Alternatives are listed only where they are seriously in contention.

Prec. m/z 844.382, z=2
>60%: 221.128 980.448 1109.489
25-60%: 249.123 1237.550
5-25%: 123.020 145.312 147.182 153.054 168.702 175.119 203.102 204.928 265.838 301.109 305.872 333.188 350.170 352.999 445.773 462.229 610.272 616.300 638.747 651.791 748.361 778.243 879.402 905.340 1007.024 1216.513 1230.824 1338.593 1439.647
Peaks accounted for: 221.128 -> a2 | 980.448 -> y9 | 1109.489 -> y10 | 249.123 -> b2 | 1237.550 -> y11 | 1338.593 -> y12 | 879.402 -> y8 | 333.188 -> y3 | 1439.647 -> y13 | 748.361 -> y7 | 350.170 -> b3 | 610.272 -> y11-18^2 | 462.229 -> y4 | 175.119 -> y1 | 203.102 -> int TT
Proposed peptide: TFTTQETMTNAESAR
ID confidence: very high
Mods: none
Bonds covered: 10 of 14
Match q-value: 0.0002
Protein: Glucose-6-phosphate isomerase (pgi, A0A2K8U6P2)

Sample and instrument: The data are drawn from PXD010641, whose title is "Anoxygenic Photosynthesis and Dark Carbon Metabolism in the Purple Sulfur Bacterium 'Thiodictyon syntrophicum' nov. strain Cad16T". This sample is of Candidatus Thiodictyon syntrophicum str. Cad16 origin. Sample details: strain: Cad16T; genome: GCA_002813775.1; material: cells from in situ dialysis bag culture; medium: autotrophic Pfennig's medium II; setting: Lake Cadagno chemocline, in situ. Proteins were subjected to digestion with trypsin. The measurements used Q Exactive as the mass spectrometer and HCD for fragmentation.